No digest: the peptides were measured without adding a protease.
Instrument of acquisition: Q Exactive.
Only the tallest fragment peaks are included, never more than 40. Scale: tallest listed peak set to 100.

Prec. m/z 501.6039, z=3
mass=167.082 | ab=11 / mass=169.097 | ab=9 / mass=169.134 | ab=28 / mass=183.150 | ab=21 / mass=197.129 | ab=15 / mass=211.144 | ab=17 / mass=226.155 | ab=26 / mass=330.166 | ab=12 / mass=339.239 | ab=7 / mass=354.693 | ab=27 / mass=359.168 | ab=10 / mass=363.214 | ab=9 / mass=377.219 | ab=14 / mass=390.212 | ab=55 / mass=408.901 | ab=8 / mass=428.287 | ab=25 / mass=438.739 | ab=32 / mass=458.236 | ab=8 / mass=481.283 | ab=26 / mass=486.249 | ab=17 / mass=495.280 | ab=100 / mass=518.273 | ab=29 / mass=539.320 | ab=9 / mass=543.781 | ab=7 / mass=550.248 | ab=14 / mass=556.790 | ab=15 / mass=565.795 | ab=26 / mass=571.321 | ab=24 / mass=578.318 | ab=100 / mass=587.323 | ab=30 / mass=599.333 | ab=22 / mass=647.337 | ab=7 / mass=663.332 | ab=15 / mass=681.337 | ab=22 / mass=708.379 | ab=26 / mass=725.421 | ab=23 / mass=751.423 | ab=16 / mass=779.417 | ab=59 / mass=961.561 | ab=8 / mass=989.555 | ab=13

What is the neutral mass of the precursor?
1501.790 Da = 3 × (m/z − 1.00728).

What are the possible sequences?
RSDVIHAPLPSPVD (almost certain, 99%)

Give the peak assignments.
330.166	y3 +PVD
359.168	b3 +RSD
458.236	b4 +V
571.321	b5 +I
708.379	b6 +H
354.693	b6 2+
779.417	b7 +A
390.212	b7 2+
438.739	b8 2+ +P
989.555	b9 +L
495.280	b9 2+
587.323	b11 2+ +PS
578.318	b11-H2O 2+
751.423	a7
961.561	a9
169.097	internal-AP
169.134	internal-PV-CO
183.150	internal-PL-CO
197.129	internal-PV
211.144	internal-PL

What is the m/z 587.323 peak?
The ion b11 2+ accounts for m/z 587.323: the first 11 residues (RSDVIHAPLPS), charge 2+.

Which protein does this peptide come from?
Sarcolemmal membrane-associated protein (Slmap, Q3URD3, Mus musculus), residues 138 to 151.

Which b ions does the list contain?
b3, b4, b5, b6, b7, b8, b9 and b11.

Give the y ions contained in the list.
y3.